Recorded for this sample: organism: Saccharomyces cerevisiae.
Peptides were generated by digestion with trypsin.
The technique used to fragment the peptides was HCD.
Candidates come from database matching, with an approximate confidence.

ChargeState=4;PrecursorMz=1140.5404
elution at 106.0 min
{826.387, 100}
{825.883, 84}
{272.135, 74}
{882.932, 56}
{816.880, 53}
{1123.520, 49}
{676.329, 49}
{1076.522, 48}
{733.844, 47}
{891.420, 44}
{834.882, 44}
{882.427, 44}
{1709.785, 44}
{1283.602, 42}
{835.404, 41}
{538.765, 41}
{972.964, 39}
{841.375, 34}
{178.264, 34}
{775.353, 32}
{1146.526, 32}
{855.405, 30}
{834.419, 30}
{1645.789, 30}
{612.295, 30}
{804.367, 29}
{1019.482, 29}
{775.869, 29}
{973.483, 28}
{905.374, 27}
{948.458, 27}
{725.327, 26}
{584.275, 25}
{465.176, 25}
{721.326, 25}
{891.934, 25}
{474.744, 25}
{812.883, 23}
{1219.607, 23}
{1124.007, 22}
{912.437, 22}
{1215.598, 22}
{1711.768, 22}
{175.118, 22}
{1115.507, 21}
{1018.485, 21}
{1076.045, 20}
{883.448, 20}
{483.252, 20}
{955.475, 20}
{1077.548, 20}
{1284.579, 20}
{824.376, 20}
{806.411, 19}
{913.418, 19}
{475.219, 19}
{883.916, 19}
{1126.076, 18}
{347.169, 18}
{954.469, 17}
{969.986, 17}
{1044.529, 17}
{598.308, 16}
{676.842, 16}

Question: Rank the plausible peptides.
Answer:
1. RDPQSHLNQFQDTTIYWDYLTLNPESIHQITYM(+15.99)FGDR, probability 99%

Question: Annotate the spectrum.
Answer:
y1: 175.118
b2: 272.135
y3: 347.169
internal YWD: 465.176
b8^2: 474.744
b9^2: 538.765
b5: 584.275
b10^2: 612.295
b11^2: 676.329
b6: 721.326
b12-NH3^2: 725.327
b12^2: 733.844
b13-H2O^2: 775.353
b14-H2O^2: 825.883
b14-NH3^2: 826.387
b7: 834.419
b14^2: 834.882
y14^2: 855.405
b15-H2O^2: 882.427
b15-NH3^2: 882.932
b15^2: 891.420
y7: 905.374
y15^2: 912.437
b8: 948.458
y8-CH4SO: 954.469
y8-CH4SO isotope: 955.475
b16^2: 972.964
y8: 1018.485
y17^2: 1019.482
y18^2: 1076.045
b9: 1076.522
b18^2: 1123.520
y9: 1146.526
y10: 1283.602
y14-CH4SO: 1645.789
y14: 1709.785